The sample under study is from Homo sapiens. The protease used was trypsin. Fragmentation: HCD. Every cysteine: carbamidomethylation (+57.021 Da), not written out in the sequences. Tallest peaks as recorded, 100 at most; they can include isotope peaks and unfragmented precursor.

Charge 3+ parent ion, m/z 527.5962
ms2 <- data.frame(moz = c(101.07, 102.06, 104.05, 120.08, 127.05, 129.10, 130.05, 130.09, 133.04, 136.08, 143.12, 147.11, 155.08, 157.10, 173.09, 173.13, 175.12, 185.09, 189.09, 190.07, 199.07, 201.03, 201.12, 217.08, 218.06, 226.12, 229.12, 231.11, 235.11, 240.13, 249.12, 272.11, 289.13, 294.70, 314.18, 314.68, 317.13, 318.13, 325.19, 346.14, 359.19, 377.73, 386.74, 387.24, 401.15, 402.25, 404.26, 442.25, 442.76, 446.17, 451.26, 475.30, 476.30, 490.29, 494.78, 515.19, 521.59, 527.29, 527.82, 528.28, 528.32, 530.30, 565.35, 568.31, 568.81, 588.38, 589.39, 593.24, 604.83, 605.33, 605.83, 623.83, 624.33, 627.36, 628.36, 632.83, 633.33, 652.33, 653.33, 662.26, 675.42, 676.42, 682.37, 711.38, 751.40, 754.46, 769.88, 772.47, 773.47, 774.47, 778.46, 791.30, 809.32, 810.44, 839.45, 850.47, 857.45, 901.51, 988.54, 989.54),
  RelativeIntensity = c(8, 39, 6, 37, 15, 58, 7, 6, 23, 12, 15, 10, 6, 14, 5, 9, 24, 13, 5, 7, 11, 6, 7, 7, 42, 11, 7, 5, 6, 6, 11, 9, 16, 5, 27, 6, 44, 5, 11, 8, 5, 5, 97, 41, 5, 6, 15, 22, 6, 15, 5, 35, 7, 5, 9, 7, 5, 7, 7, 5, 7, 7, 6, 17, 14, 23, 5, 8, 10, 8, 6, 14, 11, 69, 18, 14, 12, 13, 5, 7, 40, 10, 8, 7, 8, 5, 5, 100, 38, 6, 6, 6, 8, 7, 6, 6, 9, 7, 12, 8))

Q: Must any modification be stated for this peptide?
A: No modification to report.

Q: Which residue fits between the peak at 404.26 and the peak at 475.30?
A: The spacing of 71.04 matches alanine (A), whose residue mass is 71.04.

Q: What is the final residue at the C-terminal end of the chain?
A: R, that is, arginine.

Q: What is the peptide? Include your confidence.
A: CGVEFSEPSLATKR
Conf.: 99%

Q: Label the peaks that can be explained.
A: y7 (772.47) | y7++ (386.74) | int(GV-CO) (129.10) | b3 (317.13) | b2 (218.06) | y7++ isotope (387.24) | y6 (675.42) | imm. E (102.06) | y7 isotope (773.47) | imm. F (120.08) | y4 (475.30) | y1 (175.12) | a1 (133.04) | y5 (588.38) | y8-H2O++ (442.25) | y10++ (568.31) | a3 (289.13) | b4 (446.17) | y3 (404.26) | y10++ isotope (568.81) | int(GV) (157.10) | y11++ (632.83) | y11-H2O++ (623.83) | int(PS) (185.09) | y11++ isotope (633.33) | y9 (988.54) | y11-H2O++ isotope (624.33) | int(SE-H2O) (199.07) | y6 isotope (676.42) | y9++ (494.78) | int(SL-CO) (173.13) | y12++ (682.37) | y9 isotope (989.54) | b7 (809.32) | b5 (593.24) | int(SE) (217.08) | b6-H2O (662.26) | y8 (901.51) | int(VE) (229.12) | int(SL) (201.12) | y4 isotope (476.30) | a2 (190.07) | y7 2nd isotope (774.47) | int(AT-H2O) (155.08) | int(FS) (235.11) | b7-H2O (791.30) | y8-H2O++ isotope (442.76) | y5 isotope (589.39) | y5++ (294.70) | int(AT) (173.09) | precursor-H2O+++ (521.59) | y7-H2O++ (377.73) | int(SE-CO) (189.09) | b3 isotope (318.13) | y7-H2O (754.46)

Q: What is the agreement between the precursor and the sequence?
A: A theoretical m/z of 527.5961 puts the error at +0.2 ppm.

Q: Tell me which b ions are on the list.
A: b2, b3, b4, b5 and b7.

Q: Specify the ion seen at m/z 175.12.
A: The ion y1 gives the peak at m/z 175.12; it corresponds to the last residue (R), charge 1+.